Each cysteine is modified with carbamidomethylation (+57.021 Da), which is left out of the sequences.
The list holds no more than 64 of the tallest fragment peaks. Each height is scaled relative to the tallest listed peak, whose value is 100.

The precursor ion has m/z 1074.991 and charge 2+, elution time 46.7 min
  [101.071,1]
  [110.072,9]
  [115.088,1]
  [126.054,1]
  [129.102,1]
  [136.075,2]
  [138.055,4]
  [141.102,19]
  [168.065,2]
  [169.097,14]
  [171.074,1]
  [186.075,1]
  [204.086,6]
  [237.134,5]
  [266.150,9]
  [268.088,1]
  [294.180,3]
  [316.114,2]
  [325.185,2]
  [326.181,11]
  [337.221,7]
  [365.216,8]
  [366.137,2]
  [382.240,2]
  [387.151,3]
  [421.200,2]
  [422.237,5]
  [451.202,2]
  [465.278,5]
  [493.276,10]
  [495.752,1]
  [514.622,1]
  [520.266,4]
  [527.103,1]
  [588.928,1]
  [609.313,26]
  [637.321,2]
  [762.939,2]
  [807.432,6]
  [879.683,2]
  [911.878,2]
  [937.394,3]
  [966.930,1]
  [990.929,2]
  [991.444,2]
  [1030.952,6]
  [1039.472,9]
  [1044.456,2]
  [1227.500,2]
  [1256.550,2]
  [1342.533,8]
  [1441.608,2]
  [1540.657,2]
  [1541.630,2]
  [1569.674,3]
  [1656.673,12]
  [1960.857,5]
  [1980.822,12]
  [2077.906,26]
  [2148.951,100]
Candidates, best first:
#1 APPVQSQVDCENSQPWHVA | 0.99
Mods: only the fixed ones | Matched intensity: 54% | Backbone bonds with an ion: 12 of 18 | Stretches of unproven order: C10-Q14, P15-W16, V18-A19
Identified fragments:
101.071,imm(Q)
110.072,imm(H)
141.102,a2
169.097,b2
237.134,HV internal
266.150,b3
294.180,PPV internal
325.185,PVQ internal
326.181,y3
337.221,a4
365.216,b4
421.200,PWH internal
422.237,PPVQ internal
465.278,a5
493.276,b5
520.266,PWHV internal
609.313,y5
807.432,b8
990.929,y17(2+)
1030.952,y18-17(2+)
1039.472,y18(2+)
1227.500,y10
1342.533,y11
1441.608,y12
1540.657,b14
1569.674,y13
1960.857,b17
2077.906,y18

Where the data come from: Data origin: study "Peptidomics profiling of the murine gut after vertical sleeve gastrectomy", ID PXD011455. Material from Mus musculus was analysed. The sample: extract: 80% acetonitrile supernatant, HLB solid phase extraction, reduced and alkylated peptides. No protease was added before measurement. The instrument in this experiment was Q Exactive.